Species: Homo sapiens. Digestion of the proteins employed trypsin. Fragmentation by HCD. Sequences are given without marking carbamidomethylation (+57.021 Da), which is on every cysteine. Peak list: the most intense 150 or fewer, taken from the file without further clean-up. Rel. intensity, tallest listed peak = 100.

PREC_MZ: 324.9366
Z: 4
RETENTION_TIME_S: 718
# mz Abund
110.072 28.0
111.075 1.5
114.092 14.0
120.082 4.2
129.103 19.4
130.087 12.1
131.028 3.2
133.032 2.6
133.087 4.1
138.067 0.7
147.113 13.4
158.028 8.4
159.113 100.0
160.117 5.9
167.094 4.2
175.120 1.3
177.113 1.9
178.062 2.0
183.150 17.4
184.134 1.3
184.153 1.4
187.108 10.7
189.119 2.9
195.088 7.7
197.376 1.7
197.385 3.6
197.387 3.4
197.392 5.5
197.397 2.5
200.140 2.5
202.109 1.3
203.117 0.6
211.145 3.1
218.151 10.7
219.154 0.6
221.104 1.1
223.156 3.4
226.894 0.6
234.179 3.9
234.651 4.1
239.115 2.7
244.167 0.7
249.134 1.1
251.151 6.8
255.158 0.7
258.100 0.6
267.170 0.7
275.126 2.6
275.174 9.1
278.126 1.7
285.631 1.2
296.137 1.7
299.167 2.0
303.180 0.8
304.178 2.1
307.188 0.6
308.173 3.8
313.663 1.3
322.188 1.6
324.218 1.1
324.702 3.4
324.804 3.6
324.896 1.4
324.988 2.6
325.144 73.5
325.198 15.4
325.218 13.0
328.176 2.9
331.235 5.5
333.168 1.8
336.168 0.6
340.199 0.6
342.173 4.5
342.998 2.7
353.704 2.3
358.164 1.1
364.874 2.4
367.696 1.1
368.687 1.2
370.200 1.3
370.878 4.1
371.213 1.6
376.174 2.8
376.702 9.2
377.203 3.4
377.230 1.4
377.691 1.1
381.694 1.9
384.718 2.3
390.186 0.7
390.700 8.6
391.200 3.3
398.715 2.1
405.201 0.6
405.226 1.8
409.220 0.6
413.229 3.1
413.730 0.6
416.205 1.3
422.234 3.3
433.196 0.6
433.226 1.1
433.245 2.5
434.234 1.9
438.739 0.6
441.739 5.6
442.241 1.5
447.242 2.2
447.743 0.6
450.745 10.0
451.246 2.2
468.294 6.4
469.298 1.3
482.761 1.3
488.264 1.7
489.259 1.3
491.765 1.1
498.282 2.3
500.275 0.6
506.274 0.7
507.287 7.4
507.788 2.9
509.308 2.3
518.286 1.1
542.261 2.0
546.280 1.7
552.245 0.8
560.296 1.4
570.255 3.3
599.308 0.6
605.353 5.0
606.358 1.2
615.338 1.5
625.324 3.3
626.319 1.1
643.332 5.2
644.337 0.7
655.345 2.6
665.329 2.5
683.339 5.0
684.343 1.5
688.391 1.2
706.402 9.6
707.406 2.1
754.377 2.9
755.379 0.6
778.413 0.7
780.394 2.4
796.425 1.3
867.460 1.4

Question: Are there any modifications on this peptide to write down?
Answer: None to report.

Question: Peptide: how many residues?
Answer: Number of residues: 12.

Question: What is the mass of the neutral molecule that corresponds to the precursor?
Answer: Subtract 1.00728 from the m/z and multiply the result by 4: 1295.717 Da.

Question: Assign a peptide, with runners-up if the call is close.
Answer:
- SVPLGHTHHLAK (0.99)

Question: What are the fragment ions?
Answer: 159.113 a2, 110.072 imm(H), 129.103 y1-18, 183.150 PL-28 internal, 147.113 y1, 130.087 y1-17, 187.108 b2, 218.151 y2, 450.745 y8(2+), 706.402 y6, 195.088 GH internal, 507.287 y9(2+), 251.151 HL internal, 468.294 y4, 160.117 a2+i, 441.739 y8-18(2+), 331.235 y3, 643.332 PLGHTH internal, 605.353 y5, 167.094 GH-28 internal, 234.651 y4(2+), 370.878 y10(3+), 308.173 LGH internal, 223.156 HL-28 internal, 422.234 y7(2+), 211.145 PL internal, 413.229 y7-18(2+), 507.788 y9(2+)+i, 376.174 HTH internal, 239.115 HT internal, 275.126 HH internal, 200.140 y2-18, 353.704 y6(2+), 498.282 y9-18(2+), 451.246 y8(2+)+i, 707.406 y6+i, 405.226 PLGH internal, 296.137 GHT internal, 278.126 GHT-18 internal, 322.188 HLA internal, 371.213 y10(3+)+i, 111.075 imm(H)+i, 442.241 y8-18(2+)+i, 184.153 PL-28 internal+i, 489.259 THHL internal, 469.298 y4+i, 688.391 y6-18, 606.358 y5+i, 358.164 HTH-18 internal, 221.104 HT-18 internal, 303.180 y5(2+), 506.274 PLGHT internal, 644.337 PLGHTH internal+i, 433.196 GHTH internal, 413.730 y7-18(2+)+i, 409.220 LGHT internal, 219.154 y2+i

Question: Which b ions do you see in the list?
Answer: b2.

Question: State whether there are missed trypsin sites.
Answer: No, none.

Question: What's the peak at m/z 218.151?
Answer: The peak at m/z 218.151 is y2: the last 2 residues (AK), charge 1+.